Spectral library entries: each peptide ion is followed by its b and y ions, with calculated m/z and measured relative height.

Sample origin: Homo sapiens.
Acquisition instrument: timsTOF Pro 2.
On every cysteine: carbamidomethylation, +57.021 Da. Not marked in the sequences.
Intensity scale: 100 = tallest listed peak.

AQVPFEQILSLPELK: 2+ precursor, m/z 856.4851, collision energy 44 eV
1413.799=16.1 <y12>; 1316.746=29.2 <y11>; 1169.678=26.6 <y10>; 1040.635=42.0 <y9>; 1026.562=26.3 <b9>
913.478=24.1 <b8>; 912.576=20.8 <y8>; 800.394=32.8 <b7>; 799.492=29.2 <y7>; 686.408=66.8 <y6>
672.335=28.1 <b6>; 599.376=36.5 <y5>; 486.292=100.0 <y4>; 396.224=25.2 <b4>; 389.239=26.3 <y3>
299.171=64.3 <b3>; 260.197=31.8 <y2>

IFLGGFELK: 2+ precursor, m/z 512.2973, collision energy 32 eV
910.503=33.6 <y8>; 764.398=20.9 <b7>; 763.435=100.0 <y7>; 650.351=51.1 <y6>; 593.329=37.3 <y5>
536.308=22.3 <y4>; 431.265=2.5 <b4>; 389.239=21.8 <y3>; 374.244=23.7 <b3>; 261.160=26.6 <b2>
260.197=18.9 <y2>

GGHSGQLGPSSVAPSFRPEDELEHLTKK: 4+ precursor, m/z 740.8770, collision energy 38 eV
1168.051=25.7 <b23++>; 1162.598=36.7 <y21++>; 1135.549=29.0 <b13>; 1134.087=35.9 <y20++>; 1085.561=39.2 <y19++>
1064.512=25.3 <b12>; 1046.988=8.6 <b21++>; 1042.045=21.2 <y18++>; 998.529=49.4 <y17++>; 997.568=3.7 <y8>
965.444=32.6 <b11>; 948.994=32.6 <y16++>; 913.476=100.0 <y15++>; 878.411=24.1 <b10>; 868.525=35.5 <y7>
755.441=22.9 <y6>; 747.899=29.8 <y12++>; 694.327=74.7 <b8>; 637.305=18.4 <b7>; 626.398=33.1 <y5>
616.805=36.7 <b14++>; 568.278=29.0 <b13++>; 556.801=32.6 <y9++>; 532.760=33.5 <b12++>; 524.221=54.3 <b6>
489.340=38.8 <y4>; 483.225=33.1 <b11++>; 396.193=50.2 <b9++>; 339.141=42.0 <b4>; 252.109=26.9 <b3>

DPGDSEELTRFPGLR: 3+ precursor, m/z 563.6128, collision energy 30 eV
787.402=70.8 <y14++>; 757.860=88.1 <b14++>; 738.876=49.0 <y13++>; 730.253=47.7 <b7>; 710.365=77.5 <y12++>
652.852=57.6 <y11++>; 609.336=100.0 <y10++>; 601.210=69.5 <b6>; 544.814=74.9 <y9++>; 480.293=29.8 <y8++>
442.277=52.3 <y4>; 270.108=54.3 <b3>

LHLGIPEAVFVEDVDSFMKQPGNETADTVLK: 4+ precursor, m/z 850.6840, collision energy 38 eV
1420.747=27.6 <b13>; 1305.720=40.1 <b12>; 1285.128=23.3 <y23++>; 1272.643=8.2 <y12>; 1235.594=42.7 <y22++>
1176.678=47.0 <b11>; 1162.060=67.2 <y21++>; 1144.584=51.7 <y11>; 1128.572=68.9 <b20++>; 1112.526=49.6 <y20++>
1077.609=15.1 <b10>; 1064.543=32.8 <b19++>; 1048.004=58.2 <y19++>; 1047.532=27.6 <y10>; 1000.495=53.5 <b18++>
990.510=72.0 <y9>; 990.491=36.6 <y18++>; 940.957=82.8 <y17++>; 934.975=46.1 <b17++>; 930.541=100.0 <b9>
883.443=34.5 <y16++>; 876.467=30.2 <y8>; 861.441=37.1 <b16++>; 839.927=32.8 <y15++>; 831.472=58.6 <b8>
817.925=44.0 <b15++>; 766.393=60.8 <y14++>; 760.435=45.3 <b7>; 760.411=29.3 <b14++>; 747.425=32.8 <y7>
710.877=43.1 <b13++>; 700.873=89.6 <y13++>; 653.364=28.0 <b12++>; 646.377=38.8 <y6>; 636.825=73.7 <y12++>
588.842=34.1 <b11++>; 575.340=37.5 <y5>; 572.796=49.1 <y11++>; 539.308=35.8 <b10++>; 534.340=72.0 <b5>
465.774=49.6 <b9++>; 460.313=34.5 <y4>; 421.256=38.8 <b4>; 416.240=49.1 <b8++>; 374.216=40.9 <y7++>
364.234=34.5 <b3>; 251.150=24.1 <b2>

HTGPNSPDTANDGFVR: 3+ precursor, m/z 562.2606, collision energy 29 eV
1178.544=19.4 <y11>; 1091.512=18.0 <y10>; 994.459=30.1 <y9>; 978.428=31.8 <b10>; 907.390=7.3 <b9>
879.432=54.7 <y8>; 806.343=49.1 <b8>; 778.384=100.0 <y7>; 707.347=27.3 <y6>; 691.316=46.0 <b7>
632.763=22.5 <b13++>; 594.263=94.8 <b6>; 593.304=75.1 <y5>; 546.259=95.5 <y10++>; 507.231=34.6 <b5>
478.277=68.5 <y4>; 454.199=33.2 <b9++>; 421.256=23.5 <y3>; 393.188=44.3 <b4>; 389.696=38.4 <y7++>
354.177=32.2 <y6++>

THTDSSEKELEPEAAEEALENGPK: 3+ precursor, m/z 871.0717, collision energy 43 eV
1483.655=52.4 <b13>; 1354.649=15.9 <y13>; 1354.612=62.7 <b12>; 1257.596=50.3 <y12>; 1257.559=28.3 <b11>
1187.051=22.1 <y22++>; 1156.014=66.2 <b21++>; 1136.527=34.5 <y21++>; 1128.553=39.3 <y11>; 1128.517=31.7 <b10>
1079.013=62.1 <y20++>; 1057.516=33.1 <y10>; 1034.471=62.1 <b19++>; 1015.433=53.1 <b9>; 986.479=80.7 <y9>
942.411=35.2 <b17++>; 886.390=37.9 <b8>; 877.889=60.0 <b16++>; 857.436=46.2 <y8>; 777.850=90.3 <b14++>
758.295=26.2 <b7>; 742.331=57.9 <b13++>; 728.394=68.3 <y7>; 677.828=42.7 <y13++>; 677.810=67.6 <b12++>
657.357=58.6 <y6>; 629.302=6.2 <y12++>; 629.283=68.9 <b11++>; 564.762=67.6 <b10++>; 544.273=100.0 <y5>
508.220=75.2 <b9++>; 455.188=44.8 <b4>; 415.230=80.7 <y4>

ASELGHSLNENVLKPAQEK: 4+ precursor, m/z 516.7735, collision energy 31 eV
1269.680=8.0 <y11>; 1155.637=2.5 <y10>; 1038.485=14.6 <b10>; 1026.594=10.5 <y9>; 912.551=9.8 <y8>
888.984=21.4 <y16++>; 832.442=12.5 <y15++>; 813.483=23.2 <y7>; 803.931=21.1 <y14++>; 795.418=15.5 <b15++>
735.402=25.5 <y13++>; 700.399=30.7 <y6>; 691.886=24.8 <y12++>; 682.315=4.1 <b7>; 635.344=22.9 <y11++>
578.322=26.6 <y10++>; 576.768=20.7 <b11++>; 572.304=100.0 <y5>; 513.801=22.5 <y9++>; 475.251=16.4 <y4>
456.779=20.0 <y8++>; 404.214=17.0 <y3>; 350.703=29.3 <y6++>

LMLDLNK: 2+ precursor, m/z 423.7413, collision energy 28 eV
733.391=100.0 <y6>; 700.370=22.1 <b6>; 602.351=47.9 <y5>; 489.267=95.7 <y4>; 473.243=25.0 <b4>
374.240=66.8 <y3>; 358.216=24.3 <b3>; 261.156=37.5 <y2>; 245.132=23.9 <b2>

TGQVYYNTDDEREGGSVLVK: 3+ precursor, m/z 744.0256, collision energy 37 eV
1628.682=4.8 <b14>; 1065.011=21.7 <y19++>; 1036.500=48.7 <y18++>; 972.471=47.6 <y17++>; 927.421=23.3 <b8>
922.937=65.1 <y16++>; 843.356=43.4 <b15++>; 841.405=59.8 <y15++>; 759.873=66.1 <y14++>; 712.330=22.2 <b6>
702.852=54.5 <y13++>; 652.328=100.0 <y12++>; 602.387=55.6 <y6>; 594.815=46.0 <y11++>; 549.267=39.7 <b5>
537.301=46.0 <y10++>; 458.334=23.8 <y4>; 386.203=60.3 <b4>; 287.135=88.9 <b3>

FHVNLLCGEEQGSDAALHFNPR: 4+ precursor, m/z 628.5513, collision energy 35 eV
1312.639=14.2 <y12>; 1184.581=31.0 <y11>; 1127.559=22.6 <y10>; 1114.032=5.9 <y20++>; 1070.509=6.2 <b9>
1040.527=21.4 <y9>; 941.466=23.2 <b8>; 925.500=14.9 <y8>; 894.392=18.3 <y16++>; 884.445=29.1 <b7>
854.463=41.2 <y7>; 814.377=35.0 <y15++>; 785.866=31.3 <y14++>; 783.426=30.3 <y6>; 736.335=21.1 <b13++>
724.414=43.7 <b6>; 721.345=22.6 <y13++>; 670.342=15.2 <y5>; 656.823=29.7 <y12++>; 611.330=61.6 <b5>
592.794=23.5 <y11++>; 564.283=19.5 <y10++>; 533.283=23.5 <y4>; 520.767=11.1 <y9++>; 498.246=100.0 <b4>
463.254=27.6 <y8++>; 427.735=25.1 <y7++>; 392.217=27.2 <y6++>; 386.215=31.6 <y3>; 384.203=48.9 <b3>
335.675=19.5 <y5++>; 285.135=27.2 <b2>; 272.172=28.8 <y2>

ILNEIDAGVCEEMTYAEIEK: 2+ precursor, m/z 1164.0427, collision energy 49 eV
1113.513=88.3 <y9>; 826.430=27.7 <b8>; 769.409=86.2 <b7>; 589.319=69.1 <y5>; 470.261=59.6 <b4>
389.239=100.0 <y3>

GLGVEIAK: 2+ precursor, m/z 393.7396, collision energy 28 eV
729.451=10.8 <y7>; 616.366=100.0 <y6>; 559.345=27.3 <y5>; 460.277=18.7 <y4>; 456.245=12.1 <b5>
331.234=15.2 <y3>; 228.134=11.3 <b3>; 218.150=16.1 <y2>